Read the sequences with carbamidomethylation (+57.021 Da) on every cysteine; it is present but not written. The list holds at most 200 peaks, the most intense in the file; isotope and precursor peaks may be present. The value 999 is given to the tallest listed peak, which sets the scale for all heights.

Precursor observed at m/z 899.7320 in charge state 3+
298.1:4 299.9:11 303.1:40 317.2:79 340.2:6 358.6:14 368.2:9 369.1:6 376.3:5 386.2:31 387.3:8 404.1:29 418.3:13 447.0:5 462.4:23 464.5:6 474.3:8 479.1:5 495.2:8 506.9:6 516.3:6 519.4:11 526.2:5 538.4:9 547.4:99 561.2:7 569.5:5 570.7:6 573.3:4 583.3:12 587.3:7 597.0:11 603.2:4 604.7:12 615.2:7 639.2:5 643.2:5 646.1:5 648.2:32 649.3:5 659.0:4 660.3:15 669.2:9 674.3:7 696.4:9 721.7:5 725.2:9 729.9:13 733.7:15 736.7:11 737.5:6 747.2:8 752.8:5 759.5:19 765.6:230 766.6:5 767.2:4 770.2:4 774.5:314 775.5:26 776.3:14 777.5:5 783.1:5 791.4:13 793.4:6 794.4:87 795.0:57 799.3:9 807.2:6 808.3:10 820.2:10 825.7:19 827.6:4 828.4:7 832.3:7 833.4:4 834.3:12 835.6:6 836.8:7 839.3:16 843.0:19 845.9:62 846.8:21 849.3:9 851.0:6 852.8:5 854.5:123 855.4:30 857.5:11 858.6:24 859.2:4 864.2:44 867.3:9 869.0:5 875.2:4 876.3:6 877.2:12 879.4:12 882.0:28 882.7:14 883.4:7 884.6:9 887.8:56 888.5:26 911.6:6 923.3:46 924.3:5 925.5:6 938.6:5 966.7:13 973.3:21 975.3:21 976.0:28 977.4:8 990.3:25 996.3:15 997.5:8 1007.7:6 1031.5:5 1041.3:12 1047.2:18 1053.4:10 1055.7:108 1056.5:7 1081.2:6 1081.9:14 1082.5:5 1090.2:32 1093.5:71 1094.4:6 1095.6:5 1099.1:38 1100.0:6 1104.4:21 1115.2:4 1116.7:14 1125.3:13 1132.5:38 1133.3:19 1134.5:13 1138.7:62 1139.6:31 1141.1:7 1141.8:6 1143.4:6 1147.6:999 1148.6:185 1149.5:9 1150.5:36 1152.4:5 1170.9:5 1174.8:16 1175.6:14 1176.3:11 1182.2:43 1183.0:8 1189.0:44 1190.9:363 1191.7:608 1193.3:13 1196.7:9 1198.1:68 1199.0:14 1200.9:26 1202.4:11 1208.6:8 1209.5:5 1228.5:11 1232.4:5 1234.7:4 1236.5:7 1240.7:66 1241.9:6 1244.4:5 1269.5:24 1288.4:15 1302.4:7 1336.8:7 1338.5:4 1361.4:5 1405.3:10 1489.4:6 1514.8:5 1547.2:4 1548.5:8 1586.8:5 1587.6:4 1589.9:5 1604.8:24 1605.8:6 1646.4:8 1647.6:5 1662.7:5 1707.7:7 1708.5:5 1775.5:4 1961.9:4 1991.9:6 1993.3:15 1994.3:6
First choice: CGVSPSCELCPNQDGIFKETDAGR
Probability: 99%
Competing matches: none
Modified residues: only the fixed ones
Matched intensity: 54%
Cleavages seen: 13 of 23
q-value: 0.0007
Precursor neutral mass: 2696.174 Da
Stretches of unproven order: E8-L9, P11-D14, G15-I16, F17-K18, E19-D21, A22-R24
Matched peaks:
- y3+, 303.1
- b3+, 317.2
- b4-H2O+, 386.2
- b4-H2O+ isotope, 387.3
- b4+, 404.1
- y8++, 462.4
- y10++, 547.4
- y6+, 648.2
- y6+ isotope, 649.3
- y20+++ or y14-H2O++, 765.6
- y14++, 774.5
- y15++, 854.5
- b16++, 887.8
- y8+, 923.3
- y8+ isotope, 924.3
- y17++, 975.3
- b9+, 990.3
- y18++, 1055.7
- y10+, 1093.5
- y10+ isotope, 1094.4
- y19++, 1099.1
- b10-H2O+, 1132.5
- b10-H2O+ isotope, 1133.3
- y20-H2O++, 1138.7
- y20++, 1147.6
- b10+, 1150.5
- b21-H2O++, 1189.0
- y21++, 1190.9
- b21++, 1198.1
- y22++, 1240.7
- y23++, 1269.5

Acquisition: The sample was prepared from Homo sapiens. Sample conditions: material: cultured cells; health: colorectal cancer; mixed cell lines: SW480 (non-metastatic) and SW620 (metastatic). The digesting enzyme was trypsin. Data acquired on LTQ Orbitrap Velos. Fragments were measured at unit resolution, so match them within 0.5 m/z.